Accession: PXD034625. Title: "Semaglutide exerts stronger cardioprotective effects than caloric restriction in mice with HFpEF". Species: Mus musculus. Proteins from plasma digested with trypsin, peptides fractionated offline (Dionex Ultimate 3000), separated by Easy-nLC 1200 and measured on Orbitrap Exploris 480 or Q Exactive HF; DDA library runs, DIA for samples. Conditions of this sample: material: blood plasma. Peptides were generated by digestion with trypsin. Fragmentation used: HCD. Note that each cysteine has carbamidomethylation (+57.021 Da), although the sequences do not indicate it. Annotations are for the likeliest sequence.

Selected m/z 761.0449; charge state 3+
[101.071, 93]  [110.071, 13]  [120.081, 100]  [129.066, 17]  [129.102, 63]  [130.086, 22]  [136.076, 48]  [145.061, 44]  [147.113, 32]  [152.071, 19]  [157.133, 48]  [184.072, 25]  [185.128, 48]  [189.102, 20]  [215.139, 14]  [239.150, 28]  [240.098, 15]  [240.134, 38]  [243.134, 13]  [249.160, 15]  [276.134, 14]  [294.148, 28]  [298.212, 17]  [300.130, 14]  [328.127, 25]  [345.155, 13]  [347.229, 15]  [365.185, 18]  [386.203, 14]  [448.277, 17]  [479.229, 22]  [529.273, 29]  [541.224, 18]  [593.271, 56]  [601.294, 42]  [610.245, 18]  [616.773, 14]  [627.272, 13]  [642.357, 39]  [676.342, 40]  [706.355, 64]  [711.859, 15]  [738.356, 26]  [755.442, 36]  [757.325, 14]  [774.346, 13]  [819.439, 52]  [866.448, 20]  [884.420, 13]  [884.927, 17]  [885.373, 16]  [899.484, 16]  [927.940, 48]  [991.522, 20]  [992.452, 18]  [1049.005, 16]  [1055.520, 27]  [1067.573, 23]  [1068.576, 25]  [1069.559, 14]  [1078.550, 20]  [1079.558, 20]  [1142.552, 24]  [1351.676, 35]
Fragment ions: 601.294 (y(5)); 738.356 (y(6) +H); 866.448 (y(7) +K); 1351.676 (y(11)); 676.342 (y(11)^2+); 711.859 (y(12)^2+ +A); 884.420 (y(16)^2+); 927.940 (y(17)^2+ +S); 992.452 (y(18)^2+ +E); 1049.005 (y(19)^2+ +L); 185.128 (b(2) +AI); 298.212 (b(3) +L); 157.133 (a(2)); 110.071 (Imm-H); 884.927 (y(16)^2+ isotope)
Proposed sequence: AILESGSSNAPW(diox)AVKHPEEAR
Assignment confidence: 0.35
Not ruled out: something else - 0.65